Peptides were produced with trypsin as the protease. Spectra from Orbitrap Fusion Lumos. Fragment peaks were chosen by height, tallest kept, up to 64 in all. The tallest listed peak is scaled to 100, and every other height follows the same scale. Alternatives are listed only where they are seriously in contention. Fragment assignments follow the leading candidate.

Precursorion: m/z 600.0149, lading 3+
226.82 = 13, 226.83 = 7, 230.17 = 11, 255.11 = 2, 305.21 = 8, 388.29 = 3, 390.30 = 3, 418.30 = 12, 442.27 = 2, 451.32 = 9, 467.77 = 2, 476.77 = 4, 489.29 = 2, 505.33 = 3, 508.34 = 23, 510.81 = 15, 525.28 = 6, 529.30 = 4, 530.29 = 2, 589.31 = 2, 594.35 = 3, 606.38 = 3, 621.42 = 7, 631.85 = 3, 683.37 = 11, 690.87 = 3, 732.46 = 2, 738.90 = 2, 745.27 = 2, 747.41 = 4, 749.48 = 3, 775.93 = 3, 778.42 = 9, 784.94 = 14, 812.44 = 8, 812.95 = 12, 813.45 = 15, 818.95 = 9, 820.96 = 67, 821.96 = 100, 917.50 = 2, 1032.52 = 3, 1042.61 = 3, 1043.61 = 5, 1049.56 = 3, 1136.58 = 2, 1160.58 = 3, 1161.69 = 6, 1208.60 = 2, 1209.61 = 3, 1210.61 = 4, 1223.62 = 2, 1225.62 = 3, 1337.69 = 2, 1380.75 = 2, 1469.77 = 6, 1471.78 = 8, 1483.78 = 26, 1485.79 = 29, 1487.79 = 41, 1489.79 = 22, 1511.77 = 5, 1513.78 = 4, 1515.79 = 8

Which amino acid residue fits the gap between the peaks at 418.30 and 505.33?
The step is 87.03; serine (S) has residue mass 87.03 and matches it.

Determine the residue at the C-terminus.
Lysine, i.e. K.

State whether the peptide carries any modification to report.
Yes (a TMTpro tag on the N-terminus and a TMTpro tag on K11).

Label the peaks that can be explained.
  451.32 y1 +K(tmtpro)
  508.34 y2 +G
  621.42 y3 +I
  749.48 y4 +Q
  510.81 y6 2+ +RD
  690.87 y10 2+
  418.30 b1 +(tmtpro)-L
  505.33 b2 +S
  606.38 b3 +T
  778.42 b5 +GD
  467.77 b6 2+ +R
  1049.56 b7 +D
  525.28 b7 2+
  589.31 b8 2+ +Q
  917.50 b6-NH3
  1032.52 b7-NH3
  1160.58 b8-NH3
  390.30 a1
  305.21 whole tag

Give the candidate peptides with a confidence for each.
(tmtpro)-LSTGDRDQIGK(tmtpro)
Certainty: 99%

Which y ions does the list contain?
y1, y2, y3, y4, y6 and y10.

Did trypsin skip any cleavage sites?
1 found, after R6.